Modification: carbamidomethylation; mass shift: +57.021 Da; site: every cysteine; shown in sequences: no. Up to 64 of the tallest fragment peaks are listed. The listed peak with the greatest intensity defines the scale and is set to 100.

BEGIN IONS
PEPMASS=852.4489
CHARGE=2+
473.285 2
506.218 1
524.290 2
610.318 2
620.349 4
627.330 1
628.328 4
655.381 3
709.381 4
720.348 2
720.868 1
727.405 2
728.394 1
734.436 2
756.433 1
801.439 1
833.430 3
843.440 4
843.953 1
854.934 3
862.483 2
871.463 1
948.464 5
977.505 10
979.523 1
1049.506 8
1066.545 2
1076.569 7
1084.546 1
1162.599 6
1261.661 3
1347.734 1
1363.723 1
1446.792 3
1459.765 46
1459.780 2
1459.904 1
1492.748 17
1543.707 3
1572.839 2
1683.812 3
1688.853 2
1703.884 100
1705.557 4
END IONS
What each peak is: y4 at 506.218, b5-H2O at 524.290, internal PTVITD at 627.330, b6 at 655.381, y5 at 720.348, b7 at 756.433, y6 at 833.430, prec-H2O^2+ at 843.440, b8 at 871.463, y7 at 948.464, y8 at 1049.506, y9 at 1162.599, y10 at 1261.661, y12 at 1459.765, y13 at 1572.839, prec at 1703.884
Sequence: MLPTVITDIK[hydroxyisobutyryl]DESR
Certainty: probable
Calculated monoisotopic mass: 1702.8811 Da
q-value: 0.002
Source protein: 2-aminomuconic semialdehyde dehydrogenase (Aldh8a1, Q8BH00)
Observed mass: 1702.883 Da
Peptide ends: one end was not made by the enzyme
Residues the ladder does not order: P3-T4, D11-R14

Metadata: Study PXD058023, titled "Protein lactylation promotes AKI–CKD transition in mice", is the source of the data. The analysed material came from Mus musculus. Experimental condition: material: kidney. Digested with trypsin. Acquisition was done on timsTOF Pro. Processing: isotope clusters collapsed and converted to charge 1; other peaks left as measured.